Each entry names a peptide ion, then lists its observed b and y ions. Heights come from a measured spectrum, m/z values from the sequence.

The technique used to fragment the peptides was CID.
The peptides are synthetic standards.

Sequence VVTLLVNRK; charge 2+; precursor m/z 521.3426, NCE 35
199.144 12 b2
300.192 13 b3
303.214 3 y2
315.208 7 y5²⁺
371.750 8 y6²⁺
413.276 14 b4
417.257 23 y3
422.274 100 y7²⁺
448.290 1 b8²⁺
471.808 21 y8²⁺
516.325 19 y4
526.360 3 b5
625.428 3 b6
629.409 60 y5
742.493 22 y6
843.541 56 y7
895.572 7 b8

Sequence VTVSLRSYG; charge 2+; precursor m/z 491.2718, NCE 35
201.123 21 b2
239.103 4 y2
300.192 2 b3
326.135 6 y3
341.680 1 y6²⁺
372.224 2 b7²⁺
387.224 7 b4
391.214 26 y7²⁺
441.738 3 y8²⁺
453.756 36 b8²⁺
482.236 100 y4
500.308 1 b5
595.320 17 y5
656.409 9 b6
682.352 48 y6
743.441 6 b7
781.420 72 y7
882.468 8 y8

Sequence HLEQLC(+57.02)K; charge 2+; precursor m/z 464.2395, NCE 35
147.113 7 y1
251.150 50 b2
274.647 2 y4²⁺
307.143 21 y2
311.171 3 b5²⁺
339.168 3 y5²⁺
380.193 7 b3
391.187 2 b6²⁺
395.710 3 y6²⁺
420.228 13 y3
508.251 15 b4
548.286 18 y4
621.336 41 b5
677.329 100 y5
781.366 40 b6
790.413 88 y6

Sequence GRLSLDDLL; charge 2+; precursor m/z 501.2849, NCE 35
245.186 4 y2
327.214 2 b3
360.213 1 y3
379.196 4 b7²⁺
414.246 2 b4
435.738 100 b8²⁺
472.774 2 y8²⁺
475.240 3 y4
527.330 4 b5
588.324 1 y5
642.357 7 b6
757.384 15 b7
788.440 1 y7
870.468 51 b8

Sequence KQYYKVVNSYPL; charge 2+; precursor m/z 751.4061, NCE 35
229.155 27 y2
392.218 7 y3
405.729 1 b6²⁺
420.224 4 b3
455.263 2 b7²⁺
479.250 2 y4
512.285 3 b8²⁺
541.798 4 y9²⁺
555.801 3 b9²⁺
583.287 8 b4
593.293 4 y5
623.329 5 y10²⁺
637.332 32 b10²⁺
685.859 23 b11²⁺
687.359 10 y11²⁺
692.361 9 y6
711.382 14 b5
791.430 1 y7
810.451 8 b6
909.519 16 b7
919.525 6 y8
1023.562 8 b8
1082.588 8 y9
1110.594 8 b9
1245.651 13 y10
1273.658 100 b10
1373.710 10 y11

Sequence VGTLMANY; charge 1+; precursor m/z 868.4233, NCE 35
296.124 5 y2
367.161 7 y3
371.229 26 b4
498.202 18 y4
502.269 32 b5
573.307 36 b6
611.286 11 y5
687.349 100 b7
712.333 10 y6
769.355 3 y7

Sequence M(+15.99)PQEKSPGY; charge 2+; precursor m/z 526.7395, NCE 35
182.081 31 y1
239.103 12 y2
245.095 27 b2
336.155 100 y3
373.154 23 b3
404.695 31 y7²⁺
407.692 15 b7²⁺
423.187 31 y4
436.203 69 b8²⁺
453.222 38 y8²⁺
502.197 23 b4
551.282 38 y5
630.292 19 b5
680.325 73 y6
717.324 54 b6
808.384 46 y7
871.398 19 b8
905.436 15 y8

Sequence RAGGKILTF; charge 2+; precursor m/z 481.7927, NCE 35
166.086 32 y1
228.146 6 b2
267.134 46 y2
285.167 2 b3
311.202 10 y5²⁺
339.713 2 y6²⁺
348.729 14 b7²⁺
368.224 42 y7²⁺
380.218 4 y3
399.253 100 b8²⁺
403.742 2 y8²⁺
470.283 6 b5
583.367 32 b6
696.452 86 b7
797.499 22 b8
806.477 4 y8

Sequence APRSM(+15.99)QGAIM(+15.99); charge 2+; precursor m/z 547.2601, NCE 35
166.053 23 y1
279.137 32 y2
280.136 3 b5²⁺
325.198 8 b3
350.174 4 y3
407.196 9 y4
408.195 17 b8²⁺
412.230 1 b4
464.737 32 b9²⁺
511.742 7 y9²⁺
535.254 6 y5
559.266 9 b5
687.324 14 b6
744.346 10 b7
769.322 8 y7
815.383 58 b8
925.423 2 y8
928.467 100 b9